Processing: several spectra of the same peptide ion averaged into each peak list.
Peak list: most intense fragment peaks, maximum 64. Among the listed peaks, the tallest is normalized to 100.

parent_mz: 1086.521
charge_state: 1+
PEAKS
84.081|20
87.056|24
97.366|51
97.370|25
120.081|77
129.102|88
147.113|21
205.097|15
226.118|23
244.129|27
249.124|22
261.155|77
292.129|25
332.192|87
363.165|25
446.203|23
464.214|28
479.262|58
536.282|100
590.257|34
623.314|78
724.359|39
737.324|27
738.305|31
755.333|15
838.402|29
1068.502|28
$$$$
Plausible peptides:
- FTNTSGFANK (99%)
Mods: none
Formula: C48H71N13O16
Calculated monoisotopic mass: 1085.5142 Da
Protein: Outer membrane porin F (ompF, P02931)
Residues: 266-275
Order taken from the database: F1-T2
Peak labels: y1 = 147.11, y2 = 261.16, y3 = 332.19, y4 = 479.26, y5 = 536.28, y6 = 623.31, y7 = 724.36, y8 = 838.40, b2 = 249.12, b3 = 363.17, b4 = 464.21, b7 = 755.33, y1-H2O = 129.10, b6-H2O = 590.26, b7-H2O = 737.32, b7-NH3 = 738.31, precursor-H2O = 1068.50, int. GF = 205.10, int. SGF = 292.13, K-NH3 immonium = 84.08, N immonium = 87.06, F immonium = 120.08

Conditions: The origin of the sample is Escherichia coli. Tandem mass spectra were obtained by HCD.